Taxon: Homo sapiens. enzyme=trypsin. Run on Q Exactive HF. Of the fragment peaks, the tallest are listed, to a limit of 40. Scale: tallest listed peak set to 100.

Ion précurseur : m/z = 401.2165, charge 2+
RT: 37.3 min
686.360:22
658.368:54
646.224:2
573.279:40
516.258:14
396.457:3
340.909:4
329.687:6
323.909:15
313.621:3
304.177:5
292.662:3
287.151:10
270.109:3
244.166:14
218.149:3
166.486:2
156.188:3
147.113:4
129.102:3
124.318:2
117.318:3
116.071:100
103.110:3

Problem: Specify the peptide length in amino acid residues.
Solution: 7 residues.

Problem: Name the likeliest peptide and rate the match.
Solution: FRPDGLP, probability 95%

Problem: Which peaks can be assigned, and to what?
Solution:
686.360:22 b6
658.368:54 a6
646.224:2 n/a
573.279:40 b5
516.258:14 b4
396.457:3 n/a
340.909:4 n/a
329.687:6 n/a
323.909:15 n/a
313.621:3 n/a
304.177:5 b2
292.662:3 n/a
287.151:10 b2-NH3
270.109:3 internal PDG
244.166:14 n/a
218.149:3 n/a
166.486:2 n/a
156.188:3 n/a
147.113:4 n/a
129.102:3 n/a
124.318:2 n/a
117.318:3 n/a
116.071:100 y1
103.110:3 n/a

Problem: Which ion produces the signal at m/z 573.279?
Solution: It is b5 at m/z 573.279: the first 5 residues (FRPDG), charge 1+.

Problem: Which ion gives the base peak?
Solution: The identity of the m/z 116.071 peak is y1: the last residue (P), charge 1+.

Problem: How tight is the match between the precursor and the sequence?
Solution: Since the calculated m/z is 401.2163, the error works out to +0.4 ppm.

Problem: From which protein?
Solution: Serum amyloid A-4 protein (SAA4, P35542), residues 121 to 127.